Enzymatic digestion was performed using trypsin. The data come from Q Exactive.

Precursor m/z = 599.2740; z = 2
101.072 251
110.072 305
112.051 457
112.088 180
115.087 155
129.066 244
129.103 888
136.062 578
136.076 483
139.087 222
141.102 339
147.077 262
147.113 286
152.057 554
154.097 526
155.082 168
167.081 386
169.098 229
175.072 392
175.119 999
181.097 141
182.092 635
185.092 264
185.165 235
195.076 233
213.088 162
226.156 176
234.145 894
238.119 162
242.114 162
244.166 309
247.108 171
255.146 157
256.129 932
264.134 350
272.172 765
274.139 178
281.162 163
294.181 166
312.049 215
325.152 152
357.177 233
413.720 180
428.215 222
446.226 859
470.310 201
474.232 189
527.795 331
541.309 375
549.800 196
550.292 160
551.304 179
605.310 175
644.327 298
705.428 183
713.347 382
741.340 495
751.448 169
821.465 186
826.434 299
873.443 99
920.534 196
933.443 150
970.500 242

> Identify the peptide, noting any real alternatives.
SSVLS[+79.9663]PTPDSK
How sure: 99%

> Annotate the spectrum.
* 256.129 = b_3-H2O
* 234.145 = y_2
* 129.103 = y_1-H2O
* 446.226 = y_4
* 175.072 = b_2
* 713.347 = y_7-H3PO4
* 826.434 = y_8-H3PO4
* 644.327 = y_6
* 147.113 = y_1
* 147.077 = a_2
* 357.177 = y_7-H3PO4^2+
* 428.215 = y_4-H2O
* 413.720 = y_8-H3PO4^2+
* 274.139 = b_3
* 550.292 = p-H3PO4^2+

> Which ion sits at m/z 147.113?
mz=147.113; ion=y_1; description=the last residue (K), charge 1+

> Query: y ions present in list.
y1, y2, y4 and y6.